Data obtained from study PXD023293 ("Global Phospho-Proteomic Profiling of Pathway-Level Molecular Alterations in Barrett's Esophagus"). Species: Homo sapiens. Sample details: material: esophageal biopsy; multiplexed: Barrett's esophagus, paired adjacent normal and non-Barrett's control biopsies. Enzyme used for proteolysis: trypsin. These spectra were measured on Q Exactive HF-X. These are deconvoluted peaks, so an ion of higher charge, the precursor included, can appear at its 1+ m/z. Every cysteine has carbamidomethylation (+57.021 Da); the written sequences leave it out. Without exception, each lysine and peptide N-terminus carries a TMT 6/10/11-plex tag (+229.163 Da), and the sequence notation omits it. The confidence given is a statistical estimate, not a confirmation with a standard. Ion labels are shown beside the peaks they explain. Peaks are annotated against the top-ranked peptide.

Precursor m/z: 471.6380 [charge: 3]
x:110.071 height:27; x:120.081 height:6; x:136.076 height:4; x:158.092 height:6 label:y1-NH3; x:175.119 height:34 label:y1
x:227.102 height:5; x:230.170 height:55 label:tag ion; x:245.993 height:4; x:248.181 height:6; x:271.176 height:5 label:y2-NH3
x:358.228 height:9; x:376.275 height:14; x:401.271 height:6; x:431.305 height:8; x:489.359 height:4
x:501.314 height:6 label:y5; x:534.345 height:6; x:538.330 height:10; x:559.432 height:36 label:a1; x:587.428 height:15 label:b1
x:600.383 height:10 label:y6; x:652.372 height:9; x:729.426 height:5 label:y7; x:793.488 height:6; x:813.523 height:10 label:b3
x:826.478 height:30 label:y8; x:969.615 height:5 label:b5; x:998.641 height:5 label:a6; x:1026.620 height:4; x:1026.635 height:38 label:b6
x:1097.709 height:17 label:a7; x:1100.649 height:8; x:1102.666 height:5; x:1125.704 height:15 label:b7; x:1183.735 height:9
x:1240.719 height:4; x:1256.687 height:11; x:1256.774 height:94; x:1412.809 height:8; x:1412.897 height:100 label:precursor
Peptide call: KPEVGGVIR - secure
Modifications: only the fixed ones
Molecular formula: C58[13C]8H115N15[15N]2O16
Calculated mass: 1411.8917 Da
Error: +0.3 ppm
Backbone bonds with an ion: 8 of 8
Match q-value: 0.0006
Species: Homo sapiens
Measured neutral mass: 1411.892 Da